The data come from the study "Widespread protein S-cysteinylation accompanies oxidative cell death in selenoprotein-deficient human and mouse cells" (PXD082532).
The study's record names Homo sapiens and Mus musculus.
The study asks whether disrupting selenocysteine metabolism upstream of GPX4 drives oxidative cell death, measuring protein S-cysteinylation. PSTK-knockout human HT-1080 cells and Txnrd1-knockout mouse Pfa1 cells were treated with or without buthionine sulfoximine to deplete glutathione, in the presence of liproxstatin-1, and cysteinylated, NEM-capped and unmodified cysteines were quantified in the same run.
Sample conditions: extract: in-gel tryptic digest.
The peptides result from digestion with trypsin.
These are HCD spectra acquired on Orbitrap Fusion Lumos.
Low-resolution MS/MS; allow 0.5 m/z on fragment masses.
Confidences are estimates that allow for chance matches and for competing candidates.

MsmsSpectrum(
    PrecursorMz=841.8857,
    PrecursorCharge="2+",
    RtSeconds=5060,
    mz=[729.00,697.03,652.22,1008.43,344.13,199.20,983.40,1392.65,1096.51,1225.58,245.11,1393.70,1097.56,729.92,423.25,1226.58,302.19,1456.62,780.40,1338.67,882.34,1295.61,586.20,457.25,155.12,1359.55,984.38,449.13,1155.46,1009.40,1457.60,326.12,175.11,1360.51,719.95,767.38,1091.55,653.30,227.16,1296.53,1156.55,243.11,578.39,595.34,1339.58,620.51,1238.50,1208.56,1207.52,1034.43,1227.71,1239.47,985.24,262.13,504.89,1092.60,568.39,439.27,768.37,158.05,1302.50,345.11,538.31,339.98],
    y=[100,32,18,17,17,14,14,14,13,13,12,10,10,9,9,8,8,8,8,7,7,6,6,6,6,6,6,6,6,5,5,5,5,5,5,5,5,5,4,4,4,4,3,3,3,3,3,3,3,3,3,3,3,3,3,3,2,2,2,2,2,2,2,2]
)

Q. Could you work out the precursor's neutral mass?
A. 1681.757 Da; that is (m/z − 1.00728) times 2.

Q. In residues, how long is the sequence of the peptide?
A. A total of 14 residues.

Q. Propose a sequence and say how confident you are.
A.
1) IIPGFM[+15.9949]C[+125.0477]QGGDFTR - 0.99

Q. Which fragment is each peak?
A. 729.00 y12^2 | 652.22 y6 | 1008.43 y8 | 199.20 a2 | 423.25 y3 | 1456.62 y12 | 780.40 y7 | 1359.55 y11 | 1155.46 y9 | 1009.40 y8 13C | 1457.60 y12 13C | 175.11 y1 | 1360.51 y11 13C | 653.30 y6 13C | 227.16 b2 | 1156.55 y9 13C | 595.34 y5 | 504.89 y8^2 | 158.05 y1-NH3 | 1302.50 y10 | 538.31 y4